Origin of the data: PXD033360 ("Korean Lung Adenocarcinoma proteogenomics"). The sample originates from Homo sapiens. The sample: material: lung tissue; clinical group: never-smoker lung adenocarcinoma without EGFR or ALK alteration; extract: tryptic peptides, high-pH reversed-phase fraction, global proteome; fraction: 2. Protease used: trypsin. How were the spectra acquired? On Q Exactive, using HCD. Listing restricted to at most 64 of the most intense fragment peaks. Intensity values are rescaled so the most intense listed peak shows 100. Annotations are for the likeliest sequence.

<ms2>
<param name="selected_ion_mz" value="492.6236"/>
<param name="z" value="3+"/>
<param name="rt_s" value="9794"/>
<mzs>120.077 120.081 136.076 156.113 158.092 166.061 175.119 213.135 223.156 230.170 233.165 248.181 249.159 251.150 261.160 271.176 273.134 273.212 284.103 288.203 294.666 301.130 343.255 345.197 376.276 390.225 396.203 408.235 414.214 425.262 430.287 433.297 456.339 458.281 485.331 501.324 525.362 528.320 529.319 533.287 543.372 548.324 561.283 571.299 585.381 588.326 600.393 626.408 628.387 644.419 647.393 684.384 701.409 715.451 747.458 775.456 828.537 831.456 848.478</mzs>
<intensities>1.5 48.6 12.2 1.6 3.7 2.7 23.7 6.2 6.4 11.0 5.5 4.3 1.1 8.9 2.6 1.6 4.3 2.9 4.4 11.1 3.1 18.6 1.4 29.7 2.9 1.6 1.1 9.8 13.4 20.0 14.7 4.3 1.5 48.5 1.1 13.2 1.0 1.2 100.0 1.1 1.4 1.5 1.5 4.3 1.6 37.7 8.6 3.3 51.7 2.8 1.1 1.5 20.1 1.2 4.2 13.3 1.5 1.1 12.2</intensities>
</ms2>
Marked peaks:
m/z 529.32: b3
m/z 628.39: b4
m/z 120.08: Imm-F
m/z 458.28: b2
m/z 588.33: y4
m/z 345.20: b1
m/z 175.12: y1
m/z 701.41: y5
m/z 425.26: y3
m/z 301.13: internal YH
m/z 430.29: a2
m/z 414.21: internal LYH
m/z 775.46: b5
m/z 501.32: a3
m/z 848.48: y6
m/z 136.08: Imm-Y
m/z 288.20: y2
m/z 230.17: tag ion
m/z 408.24: y3-NH3
m/z 251.15: internal HL
m/z 600.39: a4
m/z 223.16: internal HL-CO
m/z 213.14: y3^2+
m/z 233.17: internal FL-CO
m/z 571.30: y4-NH3
m/z 273.13: internal YH-CO
m/z 747.46: a5
m/z 158.09: y1-NH3
m/z 294.67: y4^2+
m/z 261.16: internal FL
m/z 271.18: y2-NH3
m/z 684.38: y5-NH3
m/z 561.28: internal FLYH
m/z 831.46: y6-NH3
Peptide candidates:
1) (tmt)-DLAVFLYHLR - 99%
PTMs: a TMT 6/10/11-plex tag on the N-terminus | Molecular formula: C68[13C]4H111N16[15N]O16 | Mass error: -0.6 ppm | Intensity explained: 92% | Bonds covered: 9 of 9 | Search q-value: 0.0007 | Protein: Solute carrier family 12 member 4 (SLC12A4, Q9UP95) | Observed mass: 1474.849 Da | Residues whose order the peaks leave open: none